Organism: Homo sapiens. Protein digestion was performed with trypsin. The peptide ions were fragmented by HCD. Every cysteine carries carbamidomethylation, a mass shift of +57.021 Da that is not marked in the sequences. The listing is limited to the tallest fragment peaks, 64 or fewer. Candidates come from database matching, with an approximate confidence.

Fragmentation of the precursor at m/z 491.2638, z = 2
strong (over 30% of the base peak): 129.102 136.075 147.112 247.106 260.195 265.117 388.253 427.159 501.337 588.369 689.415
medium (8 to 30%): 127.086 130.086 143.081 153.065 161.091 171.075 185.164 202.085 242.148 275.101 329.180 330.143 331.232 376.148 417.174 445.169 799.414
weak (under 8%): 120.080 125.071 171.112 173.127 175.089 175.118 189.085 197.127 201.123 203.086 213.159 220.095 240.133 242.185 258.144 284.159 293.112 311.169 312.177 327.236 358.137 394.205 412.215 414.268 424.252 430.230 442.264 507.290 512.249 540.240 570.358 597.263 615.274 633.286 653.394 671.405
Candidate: EYTSLGALK (99%)
PTMs: none
Intensity explained: 63%
Order not shown by the fragments: E1-Y2
Matched peaks: 129.10 (y1-H2O), 130.09 (y1-NH3), 136.08 (imm. Y), 147.11 (y1), 161.09 (int. TS-CO), 171.08 (int. TS-H2O), 171.11 (int. LG), 173.13 (int. SL-CO), 189.09 (int. TS), 201.12 (int. SL), 240.13 (int. SLG-H2O), 242.15 (int. LGA), 242.19 (y2-H2O), 258.14 (int. SLG), 260.20 (y2), 265.12 (a2), 275.10 (b2-H2O), 293.11 (b2), 329.18 (int. SLGA), 331.23 (y3), 376.15 (b3-H2O), 388.25 (y4), 501.34 (y5), 570.36 (y6-H2O), 588.37 (y6), 633.29 (b6-H2O), 671.41 (y7-H2O), 689.42 (y7)